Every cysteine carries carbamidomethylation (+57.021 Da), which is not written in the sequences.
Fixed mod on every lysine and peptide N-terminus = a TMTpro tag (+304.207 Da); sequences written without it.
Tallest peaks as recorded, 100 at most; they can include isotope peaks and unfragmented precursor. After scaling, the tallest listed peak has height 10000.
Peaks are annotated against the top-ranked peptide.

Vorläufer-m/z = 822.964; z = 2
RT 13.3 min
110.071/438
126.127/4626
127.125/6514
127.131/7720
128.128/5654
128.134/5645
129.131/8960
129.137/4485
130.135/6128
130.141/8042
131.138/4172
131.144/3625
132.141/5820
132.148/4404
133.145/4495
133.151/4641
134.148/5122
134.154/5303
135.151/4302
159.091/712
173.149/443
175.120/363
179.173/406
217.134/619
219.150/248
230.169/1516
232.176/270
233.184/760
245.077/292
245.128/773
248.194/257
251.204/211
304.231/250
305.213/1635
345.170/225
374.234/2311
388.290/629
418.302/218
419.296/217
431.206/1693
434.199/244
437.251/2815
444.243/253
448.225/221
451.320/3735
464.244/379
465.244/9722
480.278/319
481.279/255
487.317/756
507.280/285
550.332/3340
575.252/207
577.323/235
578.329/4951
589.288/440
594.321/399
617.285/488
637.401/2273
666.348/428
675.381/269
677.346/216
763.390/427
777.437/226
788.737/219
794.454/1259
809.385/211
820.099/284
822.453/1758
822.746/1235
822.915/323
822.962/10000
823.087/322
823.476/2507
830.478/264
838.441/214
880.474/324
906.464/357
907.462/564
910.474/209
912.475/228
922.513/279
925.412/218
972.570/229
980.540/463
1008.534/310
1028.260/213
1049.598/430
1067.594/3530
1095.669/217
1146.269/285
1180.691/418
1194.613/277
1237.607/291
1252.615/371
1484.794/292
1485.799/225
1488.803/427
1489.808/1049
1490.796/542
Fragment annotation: y1+ = 451.320 | y2+ = 637.401 | y5+ = 1067.594 | y6+ = 1180.691 | b1+ = 465.244 | b2+ = 578.329 | b3+ = 675.381 | b5+ = 1008.534 | b6+ = 1194.613 | a1+ = 437.251 | a2+ = 550.332 | a5+ = 980.540 | prec++ = 822.962 | PF-CO internal = 217.134 | PF internal = 245.128 | PFW internal = 431.206 | PFWW internal = 617.285 | immonium W = 159.091 | cleaved tag = 305.213 | reporter = 126.127 | reporter = 127.125 | reporter = 127.131 | reporter = 128.128 | reporter = 128.134 | reporter = 129.131 | reporter = 129.137 | reporter = 130.135 | reporter = 130.141 | reporter = 131.138 | reporter = 131.144 | reporter = 132.141 | reporter = 132.148 | reporter = 133.145 | reporter = 133.151 | reporter = 134.148 | reporter = 134.154 | reporter = 135.151
Shortlist: {"CIPFWWK": "70%"}

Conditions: Organism(s): Homo sapiens. Sample conditions: run type: fraction series; material: spinal cord tissue; extract: high-pH reversed-phase peptide fraction; fraction: 54. Proteolysis: trypsin. Note that the data were acquired on Orbitrap Astral with HCD fragmentation.